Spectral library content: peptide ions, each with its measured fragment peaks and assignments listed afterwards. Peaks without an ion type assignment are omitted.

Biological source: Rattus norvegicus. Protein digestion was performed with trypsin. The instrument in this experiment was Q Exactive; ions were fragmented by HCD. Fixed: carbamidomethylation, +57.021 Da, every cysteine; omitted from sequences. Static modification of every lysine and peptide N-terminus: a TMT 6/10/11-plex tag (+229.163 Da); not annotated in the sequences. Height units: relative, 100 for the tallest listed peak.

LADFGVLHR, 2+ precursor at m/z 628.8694
110.072 80 imm. H
112.087 9 imm. R-17
120.081 6 imm. F
158.092 13 y1-17
175.119 100 y1
223.155 1 internal LH-28
230.170 89 cleaved tag
251.150 14 internal LH
295.151 23 y2-17
304.166 3 internal FGV
312.178 15 y2
315.260 27 a1
343.254 30 b1
386.297 2 a2
408.235 10 y3-17
414.291 14 b2
425.262 8 y3
529.318 62 b3
564.323 1 y5-17
581.352 8 y5
619.865 2 p-18^2
620.356 12 p-17^2
676.386 7 b4
711.392 6 y6-17
728.419 94 y6
733.407 50 b5
804.480 22 a6
826.422 3 y7-17
832.476 55 b6
843.444 10 y7
897.456 2 y8-17
914.483 23 y8
917.565 3 a7
945.560 30 b7
1082.611 7 b8
Reliability: 99%

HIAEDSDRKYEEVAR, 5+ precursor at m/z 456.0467
102.055 5 imm. E
110.072 8 imm. H
112.087 5 imm. R-17
136.076 7 imm. Y
158.092 7 y1-17
173.092 7 internal AE-28
175.119 27 y1
184.118 15 b1^2
201.087 2 internal AE
229.129 2 y2-17
230.170 56 cleaved tag
240.660 6 b2^2
245.077 1 internal ED
246.156 4 y2
276.178 1 b3^2
339.234 19 a1
345.224 9 y3
367.229 100 b1
427.249 12 y8^3
427.583 18 y8^3 isotope
441.729 1 b6^2
452.643 3 p-17^5
474.267 6 y4
480.312 9 b2
494.602 17 y10^3
494.936 25 y10^3 isotope
532.945 9 y11^3
551.348 1 b3
562.319 6 y7^2
562.819 6 y7^2 isotope
575.958 18 y12^3
576.292 30 y12^3 isotope
585.296 1 y5-18
599.637 31 y13^3
603.306 7 y5
637.331 3 y14^3
637.664 5 y14^3 isotope
766.370 5 y6
790.399 2 y11-17^2
Reliability: 99%

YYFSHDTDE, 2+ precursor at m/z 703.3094
110.072 100 imm. H
120.081 6 imm. F
136.076 2 imm. Y
148.060 2 y1
189.087 3 internal DT-28
197.103 5 internal SH-28
199.071 5 internal DT-18
207.087 1 internal SH-18
217.082 6 internal DT
225.098 8 internal SH
230.170 15 cleaved tag
245.077 3 y2-18
253.093 16 internal HD
263.087 5 y2
314.098 3 internal DTD-18
322.114 2 internal SHD-18
332.109 2 internal DTD
340.125 6 internal SHD
354.140 2 internal HDT
365.238 5 a1
393.233 18 b1
455.226 5 b5-18^2
461.151 2 y4-18
464.232 8 b5^2
469.167 3 internal HDTD
487.196 1 internal FSHD
512.740 4 b6-18^2
521.745 31 b6^2
528.301 6 a2
556.297 31 b2
563.264 3 b7-18^2
572.269 2 b7^2
598.210 2 y5-18
616.221 2 y5
620.776 3 b8-18^2
629.782 6 b8^2
675.370 10 a3
694.303 2 p-18^2
762.402 10 a4
772.387 18 b4-18
790.397 58 b4
899.461 3 a5
927.456 2 b5
1042.481 2 b6
Reliability: 99%

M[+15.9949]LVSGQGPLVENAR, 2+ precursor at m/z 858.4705
175.119 13 y1
230.169 33 cleaved tag
360.198 16 y3
377.206 7 b1
426.291 20 b2-64
490.288 4 b2
525.359 18 b3-64
612.392 3 b4-64
781.425 4 y7-17
797.471 12 b6-64
826.469 100 p-64^2
854.491 16 b7-64
855.464 6 y8
918.493 4 b7
1040.547 12 y10
1064.627 6 b9-64
1127.575 27 y11
1226.648 13 y12
1339.733 14 y13
Reliability: 99%